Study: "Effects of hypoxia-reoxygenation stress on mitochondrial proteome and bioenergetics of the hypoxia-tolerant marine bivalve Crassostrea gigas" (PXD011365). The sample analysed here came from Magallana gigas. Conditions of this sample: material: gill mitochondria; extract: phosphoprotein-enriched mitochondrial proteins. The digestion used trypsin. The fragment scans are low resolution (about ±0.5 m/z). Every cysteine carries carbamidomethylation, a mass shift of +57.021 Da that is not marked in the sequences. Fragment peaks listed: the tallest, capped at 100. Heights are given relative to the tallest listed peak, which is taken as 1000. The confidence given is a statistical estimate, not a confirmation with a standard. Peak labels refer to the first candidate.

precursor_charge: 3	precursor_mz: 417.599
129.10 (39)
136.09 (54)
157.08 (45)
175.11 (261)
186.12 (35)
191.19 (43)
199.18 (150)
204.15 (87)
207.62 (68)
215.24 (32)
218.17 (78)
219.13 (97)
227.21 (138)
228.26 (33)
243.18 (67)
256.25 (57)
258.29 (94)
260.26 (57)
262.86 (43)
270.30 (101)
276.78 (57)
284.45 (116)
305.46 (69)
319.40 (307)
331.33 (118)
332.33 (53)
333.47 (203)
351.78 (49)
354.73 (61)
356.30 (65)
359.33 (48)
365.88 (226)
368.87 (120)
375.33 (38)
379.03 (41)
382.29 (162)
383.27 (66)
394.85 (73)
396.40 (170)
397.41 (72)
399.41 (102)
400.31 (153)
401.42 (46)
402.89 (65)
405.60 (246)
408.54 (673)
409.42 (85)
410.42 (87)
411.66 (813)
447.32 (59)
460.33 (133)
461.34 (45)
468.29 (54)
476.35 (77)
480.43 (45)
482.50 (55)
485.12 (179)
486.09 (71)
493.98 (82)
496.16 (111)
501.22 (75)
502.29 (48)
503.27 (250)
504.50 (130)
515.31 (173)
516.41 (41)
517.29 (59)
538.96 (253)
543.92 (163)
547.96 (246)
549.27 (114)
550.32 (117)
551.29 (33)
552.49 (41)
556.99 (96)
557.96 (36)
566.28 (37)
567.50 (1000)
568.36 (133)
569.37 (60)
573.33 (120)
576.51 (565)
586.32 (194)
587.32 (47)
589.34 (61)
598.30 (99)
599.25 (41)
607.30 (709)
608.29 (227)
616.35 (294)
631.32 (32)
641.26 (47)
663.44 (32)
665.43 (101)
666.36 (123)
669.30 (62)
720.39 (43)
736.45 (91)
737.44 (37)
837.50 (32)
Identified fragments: {"y2 +GK": 204.15, "y5 +TPI": 515.31, "y5^2": 258.29, "y6 +A": 586.32, "y11^2": 547.96, "y11^3": 365.88, "y12^2 +G": 576.51, "b2 +VG": 157.08, "b3 +L": 270.30, "b6 +KGP": 552.49, "b7 +L": 665.43, "b7^2": 333.47, "b8 +A": 736.45, "b8^2": 368.87, "b9 +T": 837.50, "y12-18^2": 567.50, "b9-18^2": 410.42, "precursor-18^3": 411.66, "y5+i": 516.41, "y6+i": 587.32, "b8+i": 737.44}
Ranking:
- VGLKGPLATPIGK, very high
Modifications: none; Formula: C58H103N15O15; Calculated monoisotopic mass: 1249.7758 Da; Explained intensity: 34%; Cleavages seen: 8 of 12; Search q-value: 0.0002; Observed mass: 1249.775 Da